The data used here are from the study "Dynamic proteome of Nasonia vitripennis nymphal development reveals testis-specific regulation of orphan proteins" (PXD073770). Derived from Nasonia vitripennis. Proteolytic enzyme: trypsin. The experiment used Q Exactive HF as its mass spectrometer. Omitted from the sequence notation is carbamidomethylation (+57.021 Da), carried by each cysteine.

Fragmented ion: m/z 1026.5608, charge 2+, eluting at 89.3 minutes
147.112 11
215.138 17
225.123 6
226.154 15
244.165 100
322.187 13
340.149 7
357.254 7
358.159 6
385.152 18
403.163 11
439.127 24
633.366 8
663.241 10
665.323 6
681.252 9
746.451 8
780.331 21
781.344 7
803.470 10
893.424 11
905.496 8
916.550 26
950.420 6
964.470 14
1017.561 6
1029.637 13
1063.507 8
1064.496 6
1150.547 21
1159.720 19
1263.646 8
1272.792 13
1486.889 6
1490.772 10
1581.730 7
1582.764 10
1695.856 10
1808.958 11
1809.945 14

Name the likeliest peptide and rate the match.
EICYDVLGLLDKYLIPK (prob. 99%)

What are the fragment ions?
{"y1": 147.112, "y2": 244.165, "y3": 357.254, "y10": 1159.720, "y11": 1272.792, "y13": 1486.889, "y15(2+)": 905.496, "b3": 403.163, "b5": 681.252, "b6": 780.331, "b7": 893.424, "b8": 950.420, "b9": 1063.507, "b13": 1582.764, "b14": 1695.856, "b15": 1808.958, "y2-H2O": 226.154, "b2-H2O": 225.123, "b3-H2O": 385.152, "b5-H2O": 663.241, "a2": 215.138, "p-H2O(2+)": 1017.561, "int(CYD)": 439.127}

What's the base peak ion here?
Peak m/z 244.165 -> y2: the last 2 residues (PK), charge 1+.